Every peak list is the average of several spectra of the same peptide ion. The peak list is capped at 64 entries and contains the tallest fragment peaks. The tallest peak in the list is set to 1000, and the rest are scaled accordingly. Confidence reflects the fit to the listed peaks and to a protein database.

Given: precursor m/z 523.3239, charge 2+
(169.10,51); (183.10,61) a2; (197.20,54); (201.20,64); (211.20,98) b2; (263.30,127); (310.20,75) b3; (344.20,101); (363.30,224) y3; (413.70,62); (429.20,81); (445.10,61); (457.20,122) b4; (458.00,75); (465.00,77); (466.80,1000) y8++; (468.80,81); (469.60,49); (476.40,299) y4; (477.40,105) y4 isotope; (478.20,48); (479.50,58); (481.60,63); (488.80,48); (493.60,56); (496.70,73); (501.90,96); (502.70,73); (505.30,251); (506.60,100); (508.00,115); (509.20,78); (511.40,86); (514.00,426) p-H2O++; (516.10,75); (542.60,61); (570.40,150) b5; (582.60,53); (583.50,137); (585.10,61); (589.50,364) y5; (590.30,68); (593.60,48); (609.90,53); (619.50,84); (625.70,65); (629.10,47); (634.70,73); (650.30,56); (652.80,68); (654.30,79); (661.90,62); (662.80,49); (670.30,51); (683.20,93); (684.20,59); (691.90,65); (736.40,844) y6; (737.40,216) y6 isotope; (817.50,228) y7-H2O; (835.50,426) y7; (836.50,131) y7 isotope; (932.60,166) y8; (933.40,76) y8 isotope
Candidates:
1) IPVFILSTR - 0.99
PTMs: none | Molecular formula: C50H84N12O12 | Explained intensity: 59% | Cleavages seen: 6 of 8 | From protein: Helicase swr1 (swr1, O13682) | Organism: Schizosaccharomyces pombe

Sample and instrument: The sample comes from Schizosaccharomyces pombe. Dissociation method: CID. The fragment scans are low resolution (about ±0.5 m/z).